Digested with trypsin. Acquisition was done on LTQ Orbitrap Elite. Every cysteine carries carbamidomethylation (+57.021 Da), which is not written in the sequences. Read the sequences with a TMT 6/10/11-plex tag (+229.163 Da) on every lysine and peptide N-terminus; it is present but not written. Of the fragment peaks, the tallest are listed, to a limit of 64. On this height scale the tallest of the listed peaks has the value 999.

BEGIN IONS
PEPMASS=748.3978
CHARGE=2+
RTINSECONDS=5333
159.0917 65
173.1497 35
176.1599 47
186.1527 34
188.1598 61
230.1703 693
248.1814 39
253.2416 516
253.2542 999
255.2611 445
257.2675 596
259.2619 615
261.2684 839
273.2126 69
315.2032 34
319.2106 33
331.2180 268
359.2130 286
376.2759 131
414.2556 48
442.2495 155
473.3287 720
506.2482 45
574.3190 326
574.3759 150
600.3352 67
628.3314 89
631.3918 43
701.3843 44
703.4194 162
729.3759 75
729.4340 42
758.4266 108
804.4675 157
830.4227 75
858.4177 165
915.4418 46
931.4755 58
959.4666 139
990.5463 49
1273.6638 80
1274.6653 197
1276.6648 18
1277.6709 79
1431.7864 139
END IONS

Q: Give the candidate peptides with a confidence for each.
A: EM[+15.9949]WTETPK
Reliability: 0.99

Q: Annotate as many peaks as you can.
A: 159.0917 -> imm(W), 230.1703 -> whole tag, 331.2180 -> a1, 359.2130 -> b1, 376.2759 -> y1, 442.2495 -> b2-CH4SO, 473.3287 -> y2, 506.2482 -> b2, 574.3759 -> y3, 628.3314 -> b3-CH4SO, 703.4194 -> y4, 729.3759 -> b4-CH4SO, 804.4675 -> y5, 858.4177 -> b5-CH4SO, 959.4666 -> b6-CH4SO, 990.5463 -> y6

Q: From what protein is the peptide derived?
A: Small nuclear ribonucleoprotein Sm D2 (AM593_03203, A0A3L5TV73), residues 85 to 92 (shared; other genes: 1).

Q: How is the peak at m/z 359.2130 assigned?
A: m/z 359.2130 = b1; the first residue (E), charge 1+.